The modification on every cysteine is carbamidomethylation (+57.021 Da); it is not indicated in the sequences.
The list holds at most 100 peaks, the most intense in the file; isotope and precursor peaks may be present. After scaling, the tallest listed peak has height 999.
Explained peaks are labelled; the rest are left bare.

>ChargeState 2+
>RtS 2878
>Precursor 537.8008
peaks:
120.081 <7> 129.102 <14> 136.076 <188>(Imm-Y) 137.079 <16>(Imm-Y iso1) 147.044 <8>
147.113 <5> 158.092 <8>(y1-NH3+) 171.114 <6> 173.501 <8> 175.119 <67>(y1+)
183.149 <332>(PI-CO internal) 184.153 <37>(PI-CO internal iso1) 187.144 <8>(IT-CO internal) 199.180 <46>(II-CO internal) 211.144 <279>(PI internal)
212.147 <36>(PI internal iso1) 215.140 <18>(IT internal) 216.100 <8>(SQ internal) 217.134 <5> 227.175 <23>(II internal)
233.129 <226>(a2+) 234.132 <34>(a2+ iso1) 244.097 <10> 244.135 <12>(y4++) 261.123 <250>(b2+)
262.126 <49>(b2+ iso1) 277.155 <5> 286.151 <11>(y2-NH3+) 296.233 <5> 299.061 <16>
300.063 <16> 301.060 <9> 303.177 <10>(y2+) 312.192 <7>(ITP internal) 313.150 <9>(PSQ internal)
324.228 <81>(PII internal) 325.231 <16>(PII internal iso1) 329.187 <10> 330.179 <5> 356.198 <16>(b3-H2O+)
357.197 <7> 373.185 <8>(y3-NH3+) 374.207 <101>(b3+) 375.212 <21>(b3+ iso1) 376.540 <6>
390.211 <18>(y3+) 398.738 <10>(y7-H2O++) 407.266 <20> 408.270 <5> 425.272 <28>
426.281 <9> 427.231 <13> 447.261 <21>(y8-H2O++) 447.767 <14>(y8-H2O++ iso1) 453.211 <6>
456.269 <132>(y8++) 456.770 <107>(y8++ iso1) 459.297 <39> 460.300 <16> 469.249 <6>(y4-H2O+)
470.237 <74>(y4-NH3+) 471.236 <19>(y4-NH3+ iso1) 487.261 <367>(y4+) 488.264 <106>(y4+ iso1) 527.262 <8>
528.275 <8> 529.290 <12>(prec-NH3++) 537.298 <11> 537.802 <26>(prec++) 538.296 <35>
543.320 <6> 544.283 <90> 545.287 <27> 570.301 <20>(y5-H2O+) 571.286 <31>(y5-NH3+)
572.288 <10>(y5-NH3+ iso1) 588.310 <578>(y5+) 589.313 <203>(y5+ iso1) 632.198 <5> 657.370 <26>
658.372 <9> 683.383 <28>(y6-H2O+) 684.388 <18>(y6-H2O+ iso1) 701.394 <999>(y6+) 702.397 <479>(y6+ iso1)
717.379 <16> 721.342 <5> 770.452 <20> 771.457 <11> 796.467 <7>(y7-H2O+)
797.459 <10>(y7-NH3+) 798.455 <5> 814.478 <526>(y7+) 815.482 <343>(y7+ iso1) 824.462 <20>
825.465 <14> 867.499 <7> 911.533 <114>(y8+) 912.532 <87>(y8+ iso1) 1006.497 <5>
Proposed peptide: YPIITPSQR
Confidence: high
Also possible: -
Molecular formula: C49H79N13O14 | Theoretical neutral mass: 1073.5869 Da | Precursor mass error: +0.1 ppm | Cleavages seen: 8 of 8 | Source protein: Brevican core protein (Bcan, Q61361) | Order taken from the database: none

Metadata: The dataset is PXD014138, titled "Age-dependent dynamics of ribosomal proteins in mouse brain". The origin of the sample is Mus musculus. Recorded for this sample: strain: CD-1 IGS. Proteins were cut into peptides with trypsin. The experiment used Orbitrap Fusion as its mass spectrometer.